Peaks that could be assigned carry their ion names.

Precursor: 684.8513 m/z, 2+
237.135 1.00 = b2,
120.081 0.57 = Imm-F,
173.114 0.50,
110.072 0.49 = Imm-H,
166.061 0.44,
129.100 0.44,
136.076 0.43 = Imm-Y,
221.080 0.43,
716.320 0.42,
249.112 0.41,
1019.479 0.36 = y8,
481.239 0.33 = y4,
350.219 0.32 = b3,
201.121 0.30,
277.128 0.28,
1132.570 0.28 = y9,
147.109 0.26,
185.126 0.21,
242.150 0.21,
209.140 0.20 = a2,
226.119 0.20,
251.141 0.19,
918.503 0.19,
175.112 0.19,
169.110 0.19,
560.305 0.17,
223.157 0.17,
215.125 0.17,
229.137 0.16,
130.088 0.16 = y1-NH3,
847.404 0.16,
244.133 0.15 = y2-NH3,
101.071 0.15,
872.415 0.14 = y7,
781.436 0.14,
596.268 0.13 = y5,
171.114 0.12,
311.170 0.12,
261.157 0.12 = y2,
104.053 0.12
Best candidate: VHIFYIDYGNK
Confidence: near certain, 99%
Mods: none
Chemical formula: C66H93N15O17
Bonds covered: 6 of 10
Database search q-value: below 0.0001
Order not shown by the fragments: V1-H2, Y5-I6, Y8-G9, N10-K11

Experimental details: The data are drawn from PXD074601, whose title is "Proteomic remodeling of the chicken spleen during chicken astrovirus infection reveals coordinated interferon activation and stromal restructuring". The sample material stems from Gallus gallus. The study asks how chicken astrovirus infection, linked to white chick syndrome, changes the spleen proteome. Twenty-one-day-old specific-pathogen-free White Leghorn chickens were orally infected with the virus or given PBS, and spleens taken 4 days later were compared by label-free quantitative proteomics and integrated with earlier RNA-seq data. Digestion of the proteins employed trypsin. Instrument of acquisition: Q Exactive.